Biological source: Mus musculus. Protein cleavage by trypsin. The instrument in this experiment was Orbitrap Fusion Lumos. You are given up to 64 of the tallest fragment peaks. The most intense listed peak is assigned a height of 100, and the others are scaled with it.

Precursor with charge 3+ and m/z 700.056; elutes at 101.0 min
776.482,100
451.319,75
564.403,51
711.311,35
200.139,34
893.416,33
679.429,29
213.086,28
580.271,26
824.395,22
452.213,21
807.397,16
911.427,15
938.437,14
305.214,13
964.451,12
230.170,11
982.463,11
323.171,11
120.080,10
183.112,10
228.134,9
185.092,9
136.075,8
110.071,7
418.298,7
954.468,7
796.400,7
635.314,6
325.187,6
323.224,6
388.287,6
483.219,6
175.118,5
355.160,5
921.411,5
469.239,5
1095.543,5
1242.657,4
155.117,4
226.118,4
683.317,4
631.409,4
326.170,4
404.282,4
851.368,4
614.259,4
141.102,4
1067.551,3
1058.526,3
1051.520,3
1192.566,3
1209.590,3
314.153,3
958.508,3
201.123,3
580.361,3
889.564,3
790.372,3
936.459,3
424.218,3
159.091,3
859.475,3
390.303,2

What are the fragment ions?
* 183.112 = int. IS-H2O
* 185.092 = int. PD-CO
* 200.139 = a2
* 201.123 = int. IS
* 213.086 = int. PD
* 226.118 = int. PQ
* 228.134 = b2
* 305.214 = tag ion
* 323.171 = int. PPQ
* 325.187 = b3
* 326.170 = int. LPD
* 355.160 = int. PQE
* 451.319 = y1
* 452.213 = int. PPQE
* 483.219 = int. PQEQ
* 564.403 = y2
* 580.271 = int. PPQEQ
* 614.259 = int. PQEQM
* 679.429 = y3
* 711.311 = int. PPQEQM
* 776.482 = y4
* 790.372 = b7-NH3
* 807.397 = b7
* 889.564 = y5
* 921.411 = b8-NH3
* 938.437 = b8
* 1051.520 = b9
* 1192.566 = b11-NH3
* 1209.590 = b11

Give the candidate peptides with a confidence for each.
* NLPPQEQMISALPDIK[TMTpro] [high]

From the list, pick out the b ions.
b2, b3, b7, b8, b9 and b11.